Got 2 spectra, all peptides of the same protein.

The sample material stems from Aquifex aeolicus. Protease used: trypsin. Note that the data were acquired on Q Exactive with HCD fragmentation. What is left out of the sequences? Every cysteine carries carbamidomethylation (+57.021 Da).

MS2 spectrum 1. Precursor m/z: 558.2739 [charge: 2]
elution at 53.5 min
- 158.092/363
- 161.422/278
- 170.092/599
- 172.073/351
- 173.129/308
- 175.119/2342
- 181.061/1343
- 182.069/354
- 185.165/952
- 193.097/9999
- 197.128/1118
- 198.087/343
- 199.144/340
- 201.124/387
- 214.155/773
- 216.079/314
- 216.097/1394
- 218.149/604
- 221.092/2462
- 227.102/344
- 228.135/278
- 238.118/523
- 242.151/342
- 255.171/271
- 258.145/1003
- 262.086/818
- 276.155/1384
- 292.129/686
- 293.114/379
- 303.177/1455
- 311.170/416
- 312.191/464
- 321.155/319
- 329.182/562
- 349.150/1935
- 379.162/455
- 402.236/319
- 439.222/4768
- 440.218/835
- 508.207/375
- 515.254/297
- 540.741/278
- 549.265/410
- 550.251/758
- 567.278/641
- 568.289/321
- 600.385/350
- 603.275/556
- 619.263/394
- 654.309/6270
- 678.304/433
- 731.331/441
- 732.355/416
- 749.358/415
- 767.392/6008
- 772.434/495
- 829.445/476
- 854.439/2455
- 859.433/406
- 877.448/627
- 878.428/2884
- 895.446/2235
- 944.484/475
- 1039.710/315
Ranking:
1. GYQISQYEK (prob. 99%)
Peak assignments: 173.129 internal IS-CO; 193.097 a2; 198.087 internal SQ-H2O; 201.124 internal IS; 214.155 internal QI-CO; 216.097 internal SQ; 221.092 b2; 242.151 internal QI; 258.145 y2-H2O; 276.155 y2; 292.129 internal YQ; 293.114 internal YE; 311.170 internal QIS-H2O; 321.155 a3; 329.182 internal QIS; 349.150 b3; 379.162 internal SQY; 439.222 y3; 549.265 b5; 550.251 y4-NH3; 567.278 y4; 654.309 y5; 767.392 y6; 877.448 y7-H2O; 878.428 y7-NH3; 895.446 y7

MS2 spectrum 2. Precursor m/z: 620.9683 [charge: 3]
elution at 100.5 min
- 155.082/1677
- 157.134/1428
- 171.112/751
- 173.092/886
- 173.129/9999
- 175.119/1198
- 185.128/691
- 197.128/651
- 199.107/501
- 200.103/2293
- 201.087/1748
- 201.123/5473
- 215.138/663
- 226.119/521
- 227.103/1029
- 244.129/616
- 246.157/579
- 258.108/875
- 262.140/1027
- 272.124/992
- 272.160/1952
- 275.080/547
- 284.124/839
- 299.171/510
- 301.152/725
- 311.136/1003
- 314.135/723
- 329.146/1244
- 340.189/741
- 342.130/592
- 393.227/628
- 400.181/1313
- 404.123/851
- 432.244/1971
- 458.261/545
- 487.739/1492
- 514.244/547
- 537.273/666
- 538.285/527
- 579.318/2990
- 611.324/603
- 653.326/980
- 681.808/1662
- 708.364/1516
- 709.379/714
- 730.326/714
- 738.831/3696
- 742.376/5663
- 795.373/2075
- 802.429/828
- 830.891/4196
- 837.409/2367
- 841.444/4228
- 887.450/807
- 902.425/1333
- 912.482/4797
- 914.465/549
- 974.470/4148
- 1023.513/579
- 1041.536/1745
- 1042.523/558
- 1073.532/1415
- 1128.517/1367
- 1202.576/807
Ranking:
1. SLALNCEVHEESVFAR (prob. 99%)
Peak assignments: 157.134 internal LA-CO; 173.129 a2; 175.119 y1; 185.128 internal LA; 201.123 b2; 246.157 y2; 272.160 b3; 275.080 internal NC; 299.171 internal ALN; 393.227 y3; 404.123 internal NCE; 487.739 y8^2; 537.273 y9^2; 579.318 y5; 681.808 y11^2; 708.364 y6; 730.326 y12-NH3^2; 738.831 y12^2; 795.373 y13^2; 830.891 y14^2; 837.409 y7; 974.470 y8; 1073.532 y9; 1202.576 y10

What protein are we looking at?
Aspartyl/glutamyl-tRNA(Asn/Gln) amidotransferase subunit B (gatB, O66766).

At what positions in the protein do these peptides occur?
SLALNCEVHEESVFAR (65-80), GYQISQYEK (91-99).

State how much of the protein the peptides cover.
The peptides cover 25 of the 478 residues, i.e. 5%.